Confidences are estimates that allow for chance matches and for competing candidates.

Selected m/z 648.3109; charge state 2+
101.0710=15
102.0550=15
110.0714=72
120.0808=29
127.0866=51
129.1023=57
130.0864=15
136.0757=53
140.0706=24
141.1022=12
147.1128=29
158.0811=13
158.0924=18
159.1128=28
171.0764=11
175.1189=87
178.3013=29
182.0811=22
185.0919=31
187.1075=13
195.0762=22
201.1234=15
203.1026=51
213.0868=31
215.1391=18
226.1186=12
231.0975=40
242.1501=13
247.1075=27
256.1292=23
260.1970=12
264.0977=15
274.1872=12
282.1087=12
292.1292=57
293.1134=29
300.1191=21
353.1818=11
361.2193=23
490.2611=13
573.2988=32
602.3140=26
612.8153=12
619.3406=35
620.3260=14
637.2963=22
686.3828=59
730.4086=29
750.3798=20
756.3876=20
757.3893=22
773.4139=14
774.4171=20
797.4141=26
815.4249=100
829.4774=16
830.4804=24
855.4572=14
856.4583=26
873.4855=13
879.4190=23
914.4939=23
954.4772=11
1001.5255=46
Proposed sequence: ETSVEIM[Oxidation]ESVR [99%]
Mods: oxidation on M7
Chemical formula: C52H90N14O22S
Precursor mass error: -0.2 ppm
Intensity explained: 37%
Bond coverage: 8 of 10
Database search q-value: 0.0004
Species: Scylla paramamosain
Observed mass: 1294.607 Da
Interpreted peaks:
102.0550  a1
158.0924  y1-NH3
175.1189  y1
203.1026  a2
213.0868  b2-H2O
231.0975  b2
274.1872  y2
300.1191  b3-H2O
361.2193  y3
490.2611  y4
573.2988  y5-CH4SO
637.2963  y5
686.3828  y6-CH4SO
750.3798  y6
815.4249  y7-CH4SO
879.4190  y7
914.4939  y8-CH4SO
1001.5255  y9-CH4SO

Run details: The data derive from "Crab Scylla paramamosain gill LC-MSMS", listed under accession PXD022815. organism=Scylla paramamosain. Digestion: trypsin. Mass spectrometer Orbitrap Fusion Lumos, fragmentation HCD.